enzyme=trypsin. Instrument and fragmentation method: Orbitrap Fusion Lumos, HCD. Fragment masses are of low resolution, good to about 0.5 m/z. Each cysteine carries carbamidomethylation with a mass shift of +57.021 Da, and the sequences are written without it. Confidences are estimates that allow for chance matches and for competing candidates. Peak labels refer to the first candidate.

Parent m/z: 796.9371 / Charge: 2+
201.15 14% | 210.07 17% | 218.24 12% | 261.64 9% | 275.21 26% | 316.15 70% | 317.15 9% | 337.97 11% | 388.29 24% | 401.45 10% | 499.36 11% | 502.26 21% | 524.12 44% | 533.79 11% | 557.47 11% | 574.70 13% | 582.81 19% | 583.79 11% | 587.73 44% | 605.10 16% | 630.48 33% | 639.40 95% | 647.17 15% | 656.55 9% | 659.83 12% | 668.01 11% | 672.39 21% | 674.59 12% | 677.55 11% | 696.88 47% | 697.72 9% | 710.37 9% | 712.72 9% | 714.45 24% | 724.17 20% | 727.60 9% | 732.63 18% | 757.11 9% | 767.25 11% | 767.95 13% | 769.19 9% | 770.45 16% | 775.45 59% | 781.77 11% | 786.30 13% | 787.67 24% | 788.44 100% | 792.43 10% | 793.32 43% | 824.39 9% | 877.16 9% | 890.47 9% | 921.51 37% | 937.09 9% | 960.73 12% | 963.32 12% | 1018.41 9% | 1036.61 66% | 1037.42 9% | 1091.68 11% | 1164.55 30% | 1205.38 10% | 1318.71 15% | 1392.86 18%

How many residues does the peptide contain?
Peptide length = 14 residues.

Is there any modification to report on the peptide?
No modifications to list.

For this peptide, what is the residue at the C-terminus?
Lysine, symbol K.

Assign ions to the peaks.
201.15 b2, 218.24 y2, 275.21 y3, 316.15 b3, 388.29 y4, 502.26 y5, 557.47 b5, 582.81 y10++, 630.48 y6, 639.40 y11++, 659.83 b11++, 672.39 b6, 696.88 y12++, 793.32 y7, 921.51 y8, 1036.61 y9, 1037.42 y9 isotope, 1091.68 b9, 1164.55 y10, 1318.71 b11, 1392.86 y12

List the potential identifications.
SIDLKDKYQNLGAK
Certainty: 99%

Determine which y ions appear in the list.
y2, y3, y4, y5, y6, y7, y8, y9, y10, y11 and y12.

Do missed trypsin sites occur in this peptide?
2 left uncut: after K5 and K7.